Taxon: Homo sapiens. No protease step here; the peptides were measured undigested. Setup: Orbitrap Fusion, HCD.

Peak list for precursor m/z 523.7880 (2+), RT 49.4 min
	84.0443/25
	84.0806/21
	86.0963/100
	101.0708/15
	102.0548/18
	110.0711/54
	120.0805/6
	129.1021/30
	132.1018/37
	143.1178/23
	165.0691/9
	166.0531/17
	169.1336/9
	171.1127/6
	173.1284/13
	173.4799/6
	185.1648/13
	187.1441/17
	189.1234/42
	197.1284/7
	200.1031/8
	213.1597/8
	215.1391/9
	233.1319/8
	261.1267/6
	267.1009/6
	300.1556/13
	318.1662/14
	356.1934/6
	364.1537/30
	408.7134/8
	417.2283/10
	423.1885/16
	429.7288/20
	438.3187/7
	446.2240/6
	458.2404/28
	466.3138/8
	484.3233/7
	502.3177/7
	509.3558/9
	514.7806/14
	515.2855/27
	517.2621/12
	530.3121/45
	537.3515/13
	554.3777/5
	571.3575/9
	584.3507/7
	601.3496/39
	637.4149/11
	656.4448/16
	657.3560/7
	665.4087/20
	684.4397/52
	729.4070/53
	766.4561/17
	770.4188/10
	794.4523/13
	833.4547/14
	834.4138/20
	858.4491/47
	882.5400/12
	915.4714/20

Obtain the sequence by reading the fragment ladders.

Precursor neutral mass is 1045.561 Da (m/z 523.7880, charge state 2+).

The y series is read from the C-terminus and starts from water plus a proton (19.018):
y1 132.1018: +113.0840 = L/I
y2 189.1234: +57.0216 = G
y3 318.1662: +129.0428 = E
y4 446.2240: +128.0578 = Q
y5 517.2621: +71.0381 = A
Delta (MH+ - last y): 529.31 = a gap of unknown composition

b ladder as read from the N-terminus, with a proton (1.007) as the base:
b 417.2283: +416.2210 = a gap of unknown composition
b 530.3121: +113.0838 = L/I
b 601.3496: +71.0375 = A
b 729.4070: +128.0574 = Q
b 858.4491: +129.0421 = E
b 915.4714: +57.0223 = G
From the last b ion up to MH+ less water: 113.09 = L/I

The steps fix <416.2210>LAQEGL, where a mass stands for residues that they leave open. L = Leu or Ile.

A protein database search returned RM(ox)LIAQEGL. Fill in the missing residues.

The gap of 416.2210 is RM(ox)L, calculated 416.221.
The peptide's calculated mass is 1045.559 Da.

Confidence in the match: secure
Ion assignments: 132.10: y1, 189.12: y2, 318.17: y3, 446.22: y4, 517.26: y5, 417.23: b3, 530.31: b4, 601.35: b5, 729.41: b6, 858.45: b7, 429.73: b7(2+), 915.47: b8, 458.24: b8(2+), 171.11: y2-H2O, 300.16: y3-H2O, 466.31: b4-CH4SO, 537.35: b5-CH4SO, 665.41: b6-CH4SO, 794.45: b7-CH4SO, 502.32: a4, 514.78: parent-H2O(2+), 200.10: int. AQ, 233.13: int. M(ox)L-CO, 261.13: int. M(ox)L, 84.04: E-H2O immonium, 86.10: L/I immonium, 101.07: Q immonium, 102.05: E immonium
Probable second peptide in the scan: TLIRSIPTM(ox) [z=2] - 166.05: y1, 215.14: b2, 267.10: y2, 364.15: y3, 484.32: b4, 571.36: b5, 684.44: b6, 833.45: y7, 882.54: b8